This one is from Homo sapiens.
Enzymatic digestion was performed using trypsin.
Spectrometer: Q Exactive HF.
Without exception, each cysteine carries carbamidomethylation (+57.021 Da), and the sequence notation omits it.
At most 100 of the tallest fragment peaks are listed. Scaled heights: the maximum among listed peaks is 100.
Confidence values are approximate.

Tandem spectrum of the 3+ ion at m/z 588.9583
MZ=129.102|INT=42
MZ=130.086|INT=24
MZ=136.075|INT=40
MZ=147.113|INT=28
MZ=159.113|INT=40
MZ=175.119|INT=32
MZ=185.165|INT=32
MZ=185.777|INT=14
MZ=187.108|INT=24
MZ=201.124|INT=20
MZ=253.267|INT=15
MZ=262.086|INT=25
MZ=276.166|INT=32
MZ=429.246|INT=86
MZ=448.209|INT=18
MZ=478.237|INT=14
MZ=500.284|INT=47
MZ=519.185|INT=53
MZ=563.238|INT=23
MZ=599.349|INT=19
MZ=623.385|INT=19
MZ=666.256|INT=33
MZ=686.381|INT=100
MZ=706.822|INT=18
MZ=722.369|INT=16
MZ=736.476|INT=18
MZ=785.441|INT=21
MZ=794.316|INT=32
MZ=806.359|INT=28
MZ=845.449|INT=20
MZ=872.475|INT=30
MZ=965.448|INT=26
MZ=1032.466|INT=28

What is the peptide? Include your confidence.
NM[Oxidation]EQFQVSVSVAPNAK (almost certain, 99%)

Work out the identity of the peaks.
147.11 y1
429.25 y4
500.28 y5
599.35 y6
686.38 y7
785.44 y8
872.48 y9
262.09 b2
519.19 b4
666.26 b5
794.32 b6
129.10 y1-H2O
130.09 y1-NH3
201.12 y2-NH3
159.11 internal VS-CO
187.11 internal VS

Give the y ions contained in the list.
y1, y4, y5, y6, y7, y8 and y9.

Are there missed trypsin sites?
No missed cleavages.

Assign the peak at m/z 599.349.
The ion at m/z 599.349 is y6, corresponding to the last 6 residues (VAPNAK), charge 1+.

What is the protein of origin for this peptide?
Inter-alpha-trypsin inhibitor heavy chain H4 (ITIH4, Q14624), residues 124 to 139.